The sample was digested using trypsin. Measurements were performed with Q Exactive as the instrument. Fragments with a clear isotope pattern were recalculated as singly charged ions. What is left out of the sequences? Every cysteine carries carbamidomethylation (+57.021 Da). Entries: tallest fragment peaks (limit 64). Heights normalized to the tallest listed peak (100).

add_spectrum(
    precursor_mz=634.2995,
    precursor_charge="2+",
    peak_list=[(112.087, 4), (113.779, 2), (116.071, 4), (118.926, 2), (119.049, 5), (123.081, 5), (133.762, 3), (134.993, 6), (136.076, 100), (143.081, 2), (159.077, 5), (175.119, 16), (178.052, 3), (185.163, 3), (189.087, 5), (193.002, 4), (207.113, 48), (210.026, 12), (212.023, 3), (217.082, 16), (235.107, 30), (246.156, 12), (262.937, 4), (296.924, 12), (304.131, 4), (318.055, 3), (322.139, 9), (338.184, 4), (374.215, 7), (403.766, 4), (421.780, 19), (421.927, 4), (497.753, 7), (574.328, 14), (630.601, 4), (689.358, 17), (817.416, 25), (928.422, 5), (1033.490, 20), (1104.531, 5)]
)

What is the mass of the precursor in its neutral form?
Neutral mass: 1266.584 Da; formula: (m/z − 1.00728) × 2.

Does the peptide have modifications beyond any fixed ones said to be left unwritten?
No.

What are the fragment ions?
175.12 (y(1)) | 246.16 (y(2)) | 374.22 (y(3)) | 574.33 (y(5)) | 689.36 (y(6)) | 817.42 (y(7)) | 1033.49 (y(9)) | 1104.53 (y(10)) | 235.11 (b(2)) | 322.14 (b(3)) | 304.13 (b(3)-H2O) | 207.11 (a(2)) | 159.08 (internal-AS) | 189.09 (internal-SE-CO) | 217.08 (internal-SE) | 112.09 (imm(R-NH3)) | 136.08 (imm(Y))

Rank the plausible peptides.
YASEQDSLQAR
P(correct): 99%
Runners-up: nothing close

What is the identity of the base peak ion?
m/z 136.076: imm(Y), the immonium ion of tyrosine.

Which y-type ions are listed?
y1, y2, y3, y5, y6, y7, y9 and y10.